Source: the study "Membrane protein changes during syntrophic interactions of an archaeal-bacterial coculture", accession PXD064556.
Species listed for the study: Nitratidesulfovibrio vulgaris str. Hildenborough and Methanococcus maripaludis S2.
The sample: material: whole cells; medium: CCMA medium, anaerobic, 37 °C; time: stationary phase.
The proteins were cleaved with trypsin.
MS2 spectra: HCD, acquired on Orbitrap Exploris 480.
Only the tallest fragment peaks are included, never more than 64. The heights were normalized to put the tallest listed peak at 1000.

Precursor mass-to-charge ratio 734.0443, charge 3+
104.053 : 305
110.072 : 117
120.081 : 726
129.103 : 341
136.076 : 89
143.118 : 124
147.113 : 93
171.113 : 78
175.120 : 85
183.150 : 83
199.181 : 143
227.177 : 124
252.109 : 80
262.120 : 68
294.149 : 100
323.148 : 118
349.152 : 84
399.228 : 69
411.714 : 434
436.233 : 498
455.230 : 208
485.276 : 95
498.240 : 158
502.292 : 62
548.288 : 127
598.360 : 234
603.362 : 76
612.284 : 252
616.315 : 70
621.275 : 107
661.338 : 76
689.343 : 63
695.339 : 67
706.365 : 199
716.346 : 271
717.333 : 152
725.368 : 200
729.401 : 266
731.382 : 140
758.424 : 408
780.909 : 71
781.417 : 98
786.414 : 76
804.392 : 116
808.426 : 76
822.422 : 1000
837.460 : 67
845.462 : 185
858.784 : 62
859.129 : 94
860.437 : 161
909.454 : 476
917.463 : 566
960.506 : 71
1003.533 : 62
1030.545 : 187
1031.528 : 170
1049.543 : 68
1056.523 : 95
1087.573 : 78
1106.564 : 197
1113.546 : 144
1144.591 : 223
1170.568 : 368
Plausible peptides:
  AKGDLIMMGIGGFSPLNGFM[Oxidation]K (confidence 0.99)
Mods: oxidation on M20 | Theoretical neutral mass: 2199.0890 Da | From protein: sulfate adenylyltransferase (sat, Q72CI8) | Location: 42-62 | Taxon: Nitratidesulfovibrio vulgaris | Precursor neutral mass: 2199.111 Da | Residues the ladder does not order: A1-L5, G18-F19
Labelled peaks:
  104.05 M immonium
  120.08 F immonium
  129.10 y1-H2O
  143.12 int. GI-CO
  147.11 y1
  171.11 int. GI
  199.18 int. LI-CO
  227.18 int. LI
  262.12 int. GGF
  294.15 y2
  349.15 int. GGFS
  399.23 int. GDLI
  411.71 y7++
  455.23 y8++
  485.28 b5
  498.24 y4
  548.29 y5-CH4SO
  598.36 b6
  612.28 y5
  725.37 y6
  729.40 b7
  758.42 y7-CH4SO
  822.42 y7
  860.44 b8
  909.45 y8
  917.46 b9
  1030.55 b10
  1049.54 y10-CH4SO
  1056.52 y9
  1087.57 b11
  1106.56 y11-CH4SO
  1113.55 y10
  1144.59 b12
  1170.57 y11